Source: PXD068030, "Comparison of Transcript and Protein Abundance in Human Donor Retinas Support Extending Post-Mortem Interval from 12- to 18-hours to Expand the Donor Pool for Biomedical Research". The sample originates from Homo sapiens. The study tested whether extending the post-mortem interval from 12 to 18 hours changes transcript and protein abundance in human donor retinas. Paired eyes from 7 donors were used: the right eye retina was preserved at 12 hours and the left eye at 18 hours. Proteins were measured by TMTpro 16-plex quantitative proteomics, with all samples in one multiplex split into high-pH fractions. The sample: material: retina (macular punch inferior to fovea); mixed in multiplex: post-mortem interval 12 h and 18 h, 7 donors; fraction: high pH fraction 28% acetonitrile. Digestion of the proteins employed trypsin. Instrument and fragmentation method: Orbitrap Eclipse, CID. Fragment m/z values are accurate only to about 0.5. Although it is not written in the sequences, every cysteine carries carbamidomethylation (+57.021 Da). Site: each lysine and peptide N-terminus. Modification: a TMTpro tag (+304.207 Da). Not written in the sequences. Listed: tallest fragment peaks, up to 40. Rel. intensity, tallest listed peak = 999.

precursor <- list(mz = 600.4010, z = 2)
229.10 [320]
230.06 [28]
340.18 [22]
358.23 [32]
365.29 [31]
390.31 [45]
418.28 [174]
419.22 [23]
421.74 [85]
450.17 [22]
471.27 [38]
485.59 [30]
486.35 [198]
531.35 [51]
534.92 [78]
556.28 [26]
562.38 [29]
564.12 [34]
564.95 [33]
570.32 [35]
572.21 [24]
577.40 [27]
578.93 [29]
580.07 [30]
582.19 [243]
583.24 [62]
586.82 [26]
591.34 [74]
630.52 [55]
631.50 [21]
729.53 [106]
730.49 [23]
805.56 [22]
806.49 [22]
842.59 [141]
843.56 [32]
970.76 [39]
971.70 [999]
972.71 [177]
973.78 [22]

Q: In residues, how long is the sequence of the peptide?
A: Its length is 8 residues.

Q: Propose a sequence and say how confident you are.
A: ILVVIEPL
Conf.: confident
Other contenders: none close

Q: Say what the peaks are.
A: y2+ 229.10, y3-H2O+ 340.18, y3+ 358.23, a1+ 390.31, b1+ 418.28, b1+ isotope 419.22, y4+ 471.27, b2+ 531.35, y5+ 570.32, prec-H2O++ 591.34, b3+ 630.52, b3+ isotope 631.50, b4+ 729.53, b4+ isotope 730.49, b5+ 842.59, b5+ isotope 843.56, b6+ 971.70, b6+ isotope 972.71

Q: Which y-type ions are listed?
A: y2, y3, y4 and y5.

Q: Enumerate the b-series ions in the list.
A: b1, b2, b3, b4, b5 and b6.

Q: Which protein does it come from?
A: Splicing factor 3B subunit 1 (SF3B1, O75533), residues 574 to 581.